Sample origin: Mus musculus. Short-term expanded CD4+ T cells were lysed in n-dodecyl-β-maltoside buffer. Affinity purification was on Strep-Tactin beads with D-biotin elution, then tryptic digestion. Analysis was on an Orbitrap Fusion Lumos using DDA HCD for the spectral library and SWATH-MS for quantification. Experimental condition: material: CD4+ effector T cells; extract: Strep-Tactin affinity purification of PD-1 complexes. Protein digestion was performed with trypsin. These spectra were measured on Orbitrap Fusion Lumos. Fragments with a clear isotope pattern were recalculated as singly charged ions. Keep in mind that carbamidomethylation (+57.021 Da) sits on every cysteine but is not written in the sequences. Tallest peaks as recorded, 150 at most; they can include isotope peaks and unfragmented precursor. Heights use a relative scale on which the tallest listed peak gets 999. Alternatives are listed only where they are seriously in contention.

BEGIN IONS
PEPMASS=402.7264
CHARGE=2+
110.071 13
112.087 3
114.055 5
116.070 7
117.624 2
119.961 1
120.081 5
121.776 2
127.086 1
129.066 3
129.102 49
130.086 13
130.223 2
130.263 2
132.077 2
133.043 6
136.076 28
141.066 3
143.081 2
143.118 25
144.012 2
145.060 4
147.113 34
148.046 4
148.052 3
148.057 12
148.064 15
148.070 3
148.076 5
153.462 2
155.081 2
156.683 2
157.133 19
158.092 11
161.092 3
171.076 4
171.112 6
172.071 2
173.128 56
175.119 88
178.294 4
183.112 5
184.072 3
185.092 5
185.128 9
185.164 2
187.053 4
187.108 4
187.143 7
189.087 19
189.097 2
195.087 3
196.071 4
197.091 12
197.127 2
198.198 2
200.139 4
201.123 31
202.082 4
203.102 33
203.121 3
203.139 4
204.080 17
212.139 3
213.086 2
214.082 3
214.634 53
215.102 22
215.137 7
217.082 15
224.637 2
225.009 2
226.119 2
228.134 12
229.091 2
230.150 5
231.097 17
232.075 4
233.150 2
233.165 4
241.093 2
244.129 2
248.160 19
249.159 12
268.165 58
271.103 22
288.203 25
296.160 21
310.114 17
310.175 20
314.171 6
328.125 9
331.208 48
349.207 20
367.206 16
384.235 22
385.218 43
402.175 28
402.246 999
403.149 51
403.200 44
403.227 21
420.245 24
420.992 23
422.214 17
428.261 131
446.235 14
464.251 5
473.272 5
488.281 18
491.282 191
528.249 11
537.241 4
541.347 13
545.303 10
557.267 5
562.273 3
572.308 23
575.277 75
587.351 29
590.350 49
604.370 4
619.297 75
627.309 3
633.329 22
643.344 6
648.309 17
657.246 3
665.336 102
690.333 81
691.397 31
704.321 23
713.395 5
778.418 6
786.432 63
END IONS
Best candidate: [+42.0106]-ATVAATTK
Match probability: 0.99
Lower-ranked matches: -
Modifications: acetylation on the N-terminus
Chemical formula: C34H61N9O13
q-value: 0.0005
Protein match: RuvB-like 2 (Ruvbl2, Q9WTM5)
Stretches of unproven order: none
Marked peaks: b1 at 114.055, y1-H2O at 129.102, y1-NH3 at 130.086, y1 at 147.113, a2 at 187.108, b2-H2O at 197.091, b2 at 215.102, internal AAT-H2O at 226.119, y2-H2O at 230.150, internal AAT at 244.129, y2 at 248.160, b3-H2O at 296.160, b3 at 314.171, y3 at 349.207, y4 at 420.245, y5-H2O at 473.272, y5 at 491.282, y6 at 590.350, y7 at 691.397